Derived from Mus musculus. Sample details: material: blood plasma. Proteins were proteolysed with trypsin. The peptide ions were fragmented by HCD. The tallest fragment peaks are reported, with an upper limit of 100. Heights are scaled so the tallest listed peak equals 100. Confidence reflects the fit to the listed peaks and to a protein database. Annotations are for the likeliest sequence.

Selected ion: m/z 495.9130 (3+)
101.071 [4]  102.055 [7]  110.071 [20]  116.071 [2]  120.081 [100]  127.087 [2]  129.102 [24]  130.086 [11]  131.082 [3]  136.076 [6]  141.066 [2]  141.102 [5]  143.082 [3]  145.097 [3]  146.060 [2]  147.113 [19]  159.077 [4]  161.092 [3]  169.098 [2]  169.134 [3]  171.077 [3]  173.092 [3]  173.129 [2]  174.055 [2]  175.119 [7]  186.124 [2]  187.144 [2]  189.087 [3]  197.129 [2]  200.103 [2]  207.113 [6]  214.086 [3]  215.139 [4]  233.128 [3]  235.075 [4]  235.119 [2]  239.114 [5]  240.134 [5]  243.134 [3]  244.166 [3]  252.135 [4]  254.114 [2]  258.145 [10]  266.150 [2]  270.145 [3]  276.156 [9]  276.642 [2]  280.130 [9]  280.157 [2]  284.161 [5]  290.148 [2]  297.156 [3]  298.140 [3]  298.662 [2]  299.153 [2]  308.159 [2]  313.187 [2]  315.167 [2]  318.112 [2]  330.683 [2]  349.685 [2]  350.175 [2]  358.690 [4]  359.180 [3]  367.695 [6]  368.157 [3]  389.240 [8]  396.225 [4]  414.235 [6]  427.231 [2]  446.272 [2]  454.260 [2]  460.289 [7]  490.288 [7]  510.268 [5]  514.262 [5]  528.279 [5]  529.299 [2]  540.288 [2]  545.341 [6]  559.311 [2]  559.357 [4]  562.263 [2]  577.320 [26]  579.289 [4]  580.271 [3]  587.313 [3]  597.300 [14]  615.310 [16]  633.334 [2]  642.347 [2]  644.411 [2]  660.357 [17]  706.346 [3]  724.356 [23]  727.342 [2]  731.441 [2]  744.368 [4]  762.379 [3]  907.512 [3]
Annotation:
* 120.081 = immonium F
* 577.320 = y5
* 129.102 = y1-H2O
* 724.356 = y6
* 147.113 = y1
* 660.357 = y6-CH4SO
* 615.310 = b5
* 597.300 = b5-H2O
* 130.086 = y1-NH3
* 258.145 = y2-H2O
* 276.156 = y2
* 389.240 = y3
* 490.288 = y4
* 102.055 = immonium E
* 414.235 = b3
* 528.279 = b4
* 510.268 = b4-H2O
* 396.225 = b3-H2O
* 235.075 = internal-M[Oxidation]S
* 215.139 = internal-TL
* 744.368 = b6-H2O
* 159.077 = a1
* 298.140 = b2-NH3
* 171.077 = internal-ST-H2O
* 706.346 = y6-H2O
* 189.087 = internal-ST
* 762.379 = b6
* 587.313 = a5
* 297.156 = b2-H2O
* 243.134 = internal-LE
* 161.092 = internal-ST-CO
* 315.167 = b2
* 299.153 = b5-H2O²⁺
* 187.144 = internal-TL-CO
* 559.311 = y5-H2O
* 197.129 = internal-TL-H2O
* 308.159 = b5²⁺
* 280.157 = y5-H2O²⁺
Best match: [Carbamidomethyl]-EKVNSFM[Oxidation]STLEK
How sure: about even, 55%
Next best: EK[Carbamidomethyl]VNSFM[Oxidation]STLEK [less likely, 10%]; E[Carbamidomethyl]KVNSFM[Oxidation]STLEK [less likely, 5%]; anything else [less likely, 30%]